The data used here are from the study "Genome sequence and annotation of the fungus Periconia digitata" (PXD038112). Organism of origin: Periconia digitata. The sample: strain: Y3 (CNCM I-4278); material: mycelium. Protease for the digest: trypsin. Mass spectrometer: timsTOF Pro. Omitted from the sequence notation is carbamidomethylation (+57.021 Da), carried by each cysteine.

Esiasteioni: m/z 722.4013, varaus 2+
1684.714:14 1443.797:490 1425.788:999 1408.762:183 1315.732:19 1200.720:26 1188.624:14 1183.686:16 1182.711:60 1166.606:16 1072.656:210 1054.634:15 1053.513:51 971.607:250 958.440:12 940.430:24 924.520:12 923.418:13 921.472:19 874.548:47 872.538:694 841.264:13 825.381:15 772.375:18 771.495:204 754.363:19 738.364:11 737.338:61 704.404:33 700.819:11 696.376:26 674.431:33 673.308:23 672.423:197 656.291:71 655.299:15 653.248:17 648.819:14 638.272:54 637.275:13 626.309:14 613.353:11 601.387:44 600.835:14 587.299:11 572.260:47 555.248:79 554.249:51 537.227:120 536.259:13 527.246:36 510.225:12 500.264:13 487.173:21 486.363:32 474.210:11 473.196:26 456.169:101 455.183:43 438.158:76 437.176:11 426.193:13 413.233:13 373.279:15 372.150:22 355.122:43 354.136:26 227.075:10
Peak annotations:
mz,ion
373.28,y3 +LLK
486.36,y4 +L
601.39,y5 +D
672.42,y6 +A
771.50,y7 +V
872.54,y8 +T
971.61,y9 +V
1072.66,y10 +T
1200.72,y11 +Q
1315.73,y12 +D
372.15,b3 +QDQ
473.20,b4 +T
572.26,b5 +V
673.31,b6 +T
772.38,b7 +V
958.44,b9 +AD
1054.63,y10-H2O
1182.71,y11-H2O
1183.69,y11-NH3
354.14,b3-H2O
355.12,b3-NH3
455.18,b4-H2O
456.17,b4-NH3
554.25,b5-H2O
655.30,b6-H2O
656.29,b6-NH3
754.36,b7-H2O
940.43,b9-H2O
1053.51,b10-H2O
1166.61,b11-H2O
1443.80,prec
413.23,int(ADLL)
Possible identities:
- QDQTVTVADLLLK 99%
Modifications: none; Calculated mass: 1442.7981 Da; Intensity explained: 58%; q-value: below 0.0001; From protein: cysteine--tRNA ligase (PDIGIT_LOCUS7730, A0A9W4UED8); Taxon: Periconia digitata